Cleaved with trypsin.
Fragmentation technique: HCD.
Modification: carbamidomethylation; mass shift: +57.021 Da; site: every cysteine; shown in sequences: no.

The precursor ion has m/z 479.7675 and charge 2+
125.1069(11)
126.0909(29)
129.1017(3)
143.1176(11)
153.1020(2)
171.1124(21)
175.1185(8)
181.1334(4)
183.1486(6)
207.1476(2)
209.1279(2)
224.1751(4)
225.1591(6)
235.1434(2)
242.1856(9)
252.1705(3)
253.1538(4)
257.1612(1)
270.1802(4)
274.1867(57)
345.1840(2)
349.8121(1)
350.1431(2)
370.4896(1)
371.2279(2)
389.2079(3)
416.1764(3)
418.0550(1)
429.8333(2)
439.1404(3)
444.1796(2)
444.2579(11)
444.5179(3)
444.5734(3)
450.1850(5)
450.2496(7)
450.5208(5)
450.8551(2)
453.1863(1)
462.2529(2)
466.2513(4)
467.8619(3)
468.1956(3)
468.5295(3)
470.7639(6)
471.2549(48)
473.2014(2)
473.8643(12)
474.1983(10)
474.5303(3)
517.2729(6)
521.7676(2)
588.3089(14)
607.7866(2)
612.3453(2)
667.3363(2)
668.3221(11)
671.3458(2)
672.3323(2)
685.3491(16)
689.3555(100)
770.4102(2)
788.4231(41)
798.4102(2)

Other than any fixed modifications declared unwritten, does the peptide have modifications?
Yes. To report: acetylation on the N-terminus.

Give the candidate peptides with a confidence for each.
#1 [+42.0106]-KVTAQDVR (confidence 99%)

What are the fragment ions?
a1 143.1176
b1 171.1124
y1 175.1185
a2 242.1856
b2-H2O 252.1705
b2-NH3 253.1538
y2-NH3 257.1612
b2 270.1802
y2 274.1867
y6++ 345.1840
b3 371.2279
internal TAQD 416.1764
p-H2O++ 470.7639
p-NH3++ 471.2549
y4 517.2729
y5 588.3089
b6-H2O 667.3363
b6-NH3 668.3221
y6-H2O 671.3458
y6-NH3 672.3323
b6 685.3491
y6 689.3555
y7-H2O 770.4102
y7 788.4231

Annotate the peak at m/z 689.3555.
The ion at m/z 689.3555 is y6, corresponding to the last 6 residues (TAQDVR), charge 1+.

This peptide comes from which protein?
Moesin (MSN, P26038), residues 64 to 71.

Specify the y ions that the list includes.
y1, y2, y4, y5, y6 and y7.

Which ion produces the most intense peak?
You are looking at y6 at m/z 689.3555, which corresponds to the last 6 residues (TAQDVR), charge 1+.